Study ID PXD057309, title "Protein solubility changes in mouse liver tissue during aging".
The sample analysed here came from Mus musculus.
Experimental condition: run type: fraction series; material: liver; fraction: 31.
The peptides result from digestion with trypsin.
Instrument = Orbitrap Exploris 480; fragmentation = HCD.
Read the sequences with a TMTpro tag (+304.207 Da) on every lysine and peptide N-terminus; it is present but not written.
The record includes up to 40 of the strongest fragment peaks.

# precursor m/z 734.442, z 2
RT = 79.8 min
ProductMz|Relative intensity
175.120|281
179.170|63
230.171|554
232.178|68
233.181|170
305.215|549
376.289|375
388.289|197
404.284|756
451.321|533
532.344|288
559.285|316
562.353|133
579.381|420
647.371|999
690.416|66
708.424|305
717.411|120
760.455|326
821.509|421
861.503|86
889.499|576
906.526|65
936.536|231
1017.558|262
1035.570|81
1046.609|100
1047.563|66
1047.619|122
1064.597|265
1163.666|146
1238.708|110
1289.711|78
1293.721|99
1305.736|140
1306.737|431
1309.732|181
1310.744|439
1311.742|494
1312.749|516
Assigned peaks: 305.215 [whole tag] | 376.289 [a1] | 404.284 [b1] | 451.321 [y1] | 532.344 [b2] | 562.353 [y2-NH3] | 579.381 [y2] | 647.371 [b3] | 690.416 [y3-H2O] | 708.424 [y3] | 760.455 [b4] | 821.509 [y4] | 861.503 [a5] | 889.499 [b5] | 936.536 [y5] | 1017.558 [b6] | 1047.563 [y6-NH3] | 1064.597 [y6]
Ranked matches:
- VQDLEQK 99%
Modified residues: only the fixed ones | Chemical formula: C52[13C]14H112N12[15N]4O20 | Monoisotopic mass: 1466.8590 Da | Explained intensity: 58% | Cleavages seen: 6 of 6 | Taxon: Mus musculus | Residues whose order the peaks leave open: none